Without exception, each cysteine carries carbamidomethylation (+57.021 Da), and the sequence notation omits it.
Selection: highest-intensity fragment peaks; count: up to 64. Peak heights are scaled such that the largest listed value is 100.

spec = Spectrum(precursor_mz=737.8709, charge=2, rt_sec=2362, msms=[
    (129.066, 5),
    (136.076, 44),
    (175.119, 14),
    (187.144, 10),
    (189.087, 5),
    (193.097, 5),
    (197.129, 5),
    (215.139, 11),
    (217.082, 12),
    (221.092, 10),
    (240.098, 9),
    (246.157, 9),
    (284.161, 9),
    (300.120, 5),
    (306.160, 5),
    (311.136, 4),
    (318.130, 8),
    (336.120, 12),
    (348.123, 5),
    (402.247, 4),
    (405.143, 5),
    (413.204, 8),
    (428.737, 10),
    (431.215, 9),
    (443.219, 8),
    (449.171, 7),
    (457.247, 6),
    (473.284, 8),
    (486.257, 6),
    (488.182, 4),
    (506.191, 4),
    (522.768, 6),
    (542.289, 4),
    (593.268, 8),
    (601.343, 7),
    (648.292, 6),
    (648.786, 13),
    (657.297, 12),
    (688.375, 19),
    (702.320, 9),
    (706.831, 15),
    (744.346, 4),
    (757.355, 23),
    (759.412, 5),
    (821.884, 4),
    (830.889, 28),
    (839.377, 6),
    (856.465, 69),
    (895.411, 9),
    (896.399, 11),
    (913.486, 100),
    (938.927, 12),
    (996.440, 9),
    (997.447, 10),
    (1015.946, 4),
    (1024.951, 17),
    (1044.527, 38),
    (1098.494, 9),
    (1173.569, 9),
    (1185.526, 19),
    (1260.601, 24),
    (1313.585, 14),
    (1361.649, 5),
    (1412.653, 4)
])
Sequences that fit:
1. ITSEMGPASQANIR - 99%
Chemical formula: C60H103N19O22S | Calculated mass: 1473.7246 Da | Precursor error: +1.8 ppm | Bonds covered: 12 of 13 | Order not fixed by the main ion series: N12-I13
Peak labels:
  175.119 y(1)+
  187.144 a(2)+
  189.087 int TS
  197.129 b(2)-H2O+
  215.139 b(2)+
  217.082 int SE
  284.161 b(3)-H2O+
  300.120 int TSE-H2O
  318.130 int TSE
  348.123 int SEM
  402.247 y(3)+
  405.143 int SEMG
  413.204 b(4)-H2O+
  428.737 y(8)++
  431.215 b(4)+
  449.171 int TSEM
  457.247 y(9)++
  473.284 y(4)+
  522.768 y(10)++
  601.343 y(5)+
  688.375 y(6)+
  759.412 y(7)+
  856.465 y(8)+
  913.486 y(9)+
  1044.527 y(10)+
  1173.569 y(11)+
  1260.601 y(12)+
  1361.649 y(13)+
Probably mixed in: YGDSEFTVQSTTGHCVHMR, charge 3, m/z 737.99; its peaks: b(2)+ 221.092, y(2)+ 306.160, b(3)+ 336.120, y(3)+ 443.219, y(4)+ 542.289, y(5)+ 702.320, y(6)+ 839.377, y(7)+ 896.399, y(8)+ 997.447, y(9)+ 1098.494, y(10)+ 1185.526, y(11)+ 1313.585, y(12)+ 1412.653

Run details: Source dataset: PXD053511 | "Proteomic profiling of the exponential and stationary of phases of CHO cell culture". Species sampled: Cricetulus griseus. Conditions of this sample: strain: CHO-K1GS (non-antibody producing); material: cell pellet; medium: CD FortiCHO with 4 mM L-glutamine; treatment: cycloheximide before harvest; dose: 100 µg/ml for 5 min; time: 96 h (exponential phase). The digesting enzyme was trypsin. Instrument = Orbitrap Eclipse; fragmentation = HCD.